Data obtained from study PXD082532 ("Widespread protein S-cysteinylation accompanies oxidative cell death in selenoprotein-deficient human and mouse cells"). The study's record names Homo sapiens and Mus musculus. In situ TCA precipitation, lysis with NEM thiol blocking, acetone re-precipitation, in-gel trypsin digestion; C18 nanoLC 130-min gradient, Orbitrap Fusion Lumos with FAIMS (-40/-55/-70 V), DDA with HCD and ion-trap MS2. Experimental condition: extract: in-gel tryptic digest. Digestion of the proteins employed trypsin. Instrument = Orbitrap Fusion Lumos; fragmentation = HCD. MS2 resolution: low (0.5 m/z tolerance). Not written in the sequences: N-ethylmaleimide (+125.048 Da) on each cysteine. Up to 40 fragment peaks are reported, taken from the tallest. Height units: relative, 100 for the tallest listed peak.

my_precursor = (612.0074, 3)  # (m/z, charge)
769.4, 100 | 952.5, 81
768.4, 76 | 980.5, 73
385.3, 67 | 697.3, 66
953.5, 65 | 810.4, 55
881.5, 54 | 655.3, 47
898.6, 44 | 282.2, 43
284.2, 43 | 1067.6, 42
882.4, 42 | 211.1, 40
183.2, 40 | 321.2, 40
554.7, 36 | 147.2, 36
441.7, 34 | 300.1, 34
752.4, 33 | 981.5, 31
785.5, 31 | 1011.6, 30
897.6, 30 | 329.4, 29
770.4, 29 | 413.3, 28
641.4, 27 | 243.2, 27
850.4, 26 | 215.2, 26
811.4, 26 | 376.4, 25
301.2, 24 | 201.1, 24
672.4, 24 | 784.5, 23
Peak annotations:
| m/z | ion |
|---|---|
| 147.2 | y1 |
| 655.3 | y5 |
| 768.4 | y6 |
| 881.5 | y7 |
| 952.5 | y8 |
| 641.4 | b6 |
| 321.2 | b6²⁺ |
| 769.4 | b7 |
| 385.3 | b7²⁺ |
| 441.7 | b8²⁺ |
| 284.2 | y2 or b2 |
| 770.4 | b7 iso1 |
Best candidate: [+42.0106]-KLDAGNQLALIEELHK (more likely than not, 65%)
Observed mass: 1833.000 Da